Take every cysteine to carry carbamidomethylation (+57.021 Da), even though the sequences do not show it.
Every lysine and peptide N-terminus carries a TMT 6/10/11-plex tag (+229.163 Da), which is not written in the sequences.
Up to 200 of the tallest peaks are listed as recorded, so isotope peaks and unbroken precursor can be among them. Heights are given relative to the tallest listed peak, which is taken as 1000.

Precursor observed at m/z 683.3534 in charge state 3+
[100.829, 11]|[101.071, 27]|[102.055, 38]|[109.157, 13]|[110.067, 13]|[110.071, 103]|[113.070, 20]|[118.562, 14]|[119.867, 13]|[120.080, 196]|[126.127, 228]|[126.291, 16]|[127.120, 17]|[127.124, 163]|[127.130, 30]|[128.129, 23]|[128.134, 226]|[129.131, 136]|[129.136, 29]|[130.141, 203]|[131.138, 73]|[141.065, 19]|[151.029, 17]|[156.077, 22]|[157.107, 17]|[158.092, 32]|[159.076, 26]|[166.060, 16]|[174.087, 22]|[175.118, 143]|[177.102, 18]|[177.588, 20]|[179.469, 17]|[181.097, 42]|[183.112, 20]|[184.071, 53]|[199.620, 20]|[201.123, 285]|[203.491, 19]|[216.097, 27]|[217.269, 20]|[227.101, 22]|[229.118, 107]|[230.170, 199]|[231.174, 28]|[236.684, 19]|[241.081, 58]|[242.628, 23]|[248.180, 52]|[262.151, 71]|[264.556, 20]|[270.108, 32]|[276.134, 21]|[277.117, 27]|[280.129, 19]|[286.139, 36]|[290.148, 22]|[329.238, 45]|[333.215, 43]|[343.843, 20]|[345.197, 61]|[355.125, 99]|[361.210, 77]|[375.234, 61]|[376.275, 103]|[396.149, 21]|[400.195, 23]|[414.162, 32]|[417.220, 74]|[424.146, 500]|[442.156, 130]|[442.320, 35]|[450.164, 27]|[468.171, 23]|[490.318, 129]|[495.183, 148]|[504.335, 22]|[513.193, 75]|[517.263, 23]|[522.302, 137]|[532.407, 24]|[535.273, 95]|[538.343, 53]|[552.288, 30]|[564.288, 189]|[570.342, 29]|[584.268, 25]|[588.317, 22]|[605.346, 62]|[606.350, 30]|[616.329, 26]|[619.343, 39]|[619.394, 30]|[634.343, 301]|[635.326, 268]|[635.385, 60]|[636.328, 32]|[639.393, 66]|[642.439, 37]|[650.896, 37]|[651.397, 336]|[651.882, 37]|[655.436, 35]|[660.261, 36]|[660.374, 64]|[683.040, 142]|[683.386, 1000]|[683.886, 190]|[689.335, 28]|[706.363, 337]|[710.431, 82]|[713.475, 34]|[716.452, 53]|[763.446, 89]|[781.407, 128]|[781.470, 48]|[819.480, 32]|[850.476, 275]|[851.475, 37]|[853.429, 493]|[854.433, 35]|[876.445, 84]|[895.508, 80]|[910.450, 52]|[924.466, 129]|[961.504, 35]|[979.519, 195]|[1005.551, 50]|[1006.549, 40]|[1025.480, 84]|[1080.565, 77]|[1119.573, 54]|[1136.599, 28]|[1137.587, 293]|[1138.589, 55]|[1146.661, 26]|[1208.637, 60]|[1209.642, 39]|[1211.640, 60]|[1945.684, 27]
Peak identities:
175.118,y1
538.343,y4
639.393,y5
710.431,y6
781.470,y7
895.508,y8
361.210,b1
535.273,b3
634.343,b4
781.407,b5
910.450,b6
1025.480,b7
157.107,y1-H2O
158.092,y1-NH3
1005.551,y9-H2O
517.263,b3-H2O
616.329,b4-H2O
333.215,a1
606.350,a4
101.071,imm. Q
102.055,imm. E
110.071,imm. H
120.080,imm. F
230.170,cleaved tag
126.127,reporter
127.120,reporter
127.124,reporter
127.130,reporter
128.129,reporter
128.134,reporter
129.131,reporter
129.136,reporter
130.141,reporter
131.138,reporter
231.174,cleaved tag 13C
1006.549,y9-H2O 13C
Possible peptides:
1. MSSVFEDQNAATHLIR - very high, 99%
Elemental formula: C85[13C]4H143N24[15N]O28S
Monoisotopic mass: 2047.0360 Da
Error: +1.2 ppm
Explained intensity: 28%
Bonds covered: 12 of 15
Protein's organism: Felis catus

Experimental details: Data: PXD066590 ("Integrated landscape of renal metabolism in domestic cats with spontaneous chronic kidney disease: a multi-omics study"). The sample was prepared from Felis catus. Recorded for this sample: material: kidney cortex. Proteins were subjected to digestion with trypsin. Data acquired on Orbitrap Fusion Lumos.